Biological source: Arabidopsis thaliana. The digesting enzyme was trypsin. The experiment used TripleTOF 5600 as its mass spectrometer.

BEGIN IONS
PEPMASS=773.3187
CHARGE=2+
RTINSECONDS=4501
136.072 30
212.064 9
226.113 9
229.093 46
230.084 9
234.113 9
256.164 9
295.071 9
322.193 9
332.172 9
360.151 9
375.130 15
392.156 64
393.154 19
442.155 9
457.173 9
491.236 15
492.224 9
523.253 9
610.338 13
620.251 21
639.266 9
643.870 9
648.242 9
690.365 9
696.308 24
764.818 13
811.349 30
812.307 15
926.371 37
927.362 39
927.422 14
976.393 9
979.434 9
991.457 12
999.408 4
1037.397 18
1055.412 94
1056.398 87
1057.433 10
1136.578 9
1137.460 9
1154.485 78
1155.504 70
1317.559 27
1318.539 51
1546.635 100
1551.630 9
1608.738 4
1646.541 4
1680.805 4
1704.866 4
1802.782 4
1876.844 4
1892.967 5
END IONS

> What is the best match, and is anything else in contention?
NNYVEDDENMFR
P(correct): 99%
Could also be: none

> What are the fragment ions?
y2 = 322.19 | y5 = 696.31 | y6 = 811.35 | y7 = 926.37 | y8 = 1055.41 | y9 = 1154.49 | y10 = 1317.56 | b2 = 229.09 | b3 = 392.16 | y8-H2O = 1037.40 | y9-NH3 = 1137.46 | b2-NH3 = 212.06 | b3-NH3 = 375.13 | precursor-NH3++ = 764.82